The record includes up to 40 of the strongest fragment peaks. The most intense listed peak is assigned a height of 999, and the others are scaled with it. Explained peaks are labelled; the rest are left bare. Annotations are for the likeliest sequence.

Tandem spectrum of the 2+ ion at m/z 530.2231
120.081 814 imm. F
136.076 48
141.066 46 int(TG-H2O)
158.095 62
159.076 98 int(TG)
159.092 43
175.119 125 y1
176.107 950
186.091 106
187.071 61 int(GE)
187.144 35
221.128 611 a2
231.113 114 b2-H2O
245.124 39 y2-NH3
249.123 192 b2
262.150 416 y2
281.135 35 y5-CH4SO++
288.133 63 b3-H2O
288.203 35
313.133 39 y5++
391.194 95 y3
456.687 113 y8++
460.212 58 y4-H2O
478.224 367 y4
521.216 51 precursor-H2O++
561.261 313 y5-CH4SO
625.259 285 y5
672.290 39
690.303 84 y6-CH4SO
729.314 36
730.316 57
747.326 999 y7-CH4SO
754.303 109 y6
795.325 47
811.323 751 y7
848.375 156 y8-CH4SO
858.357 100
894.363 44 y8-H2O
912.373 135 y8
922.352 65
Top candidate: FTGEM[+15.9949]SESR (near certain)
PTMs: oxidation on M5
Molecular formula: C42H66N12O18S
Matched intensity: 79%
Bond coverage: 8 of 8
Protein: Kelch-like protein 2 (KLHL2, O95198)
Measured neutral mass: 1058.432 Da
Residues the ladder does not order: none

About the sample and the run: Sample from Homo sapiens. The fragments were produced by HCD.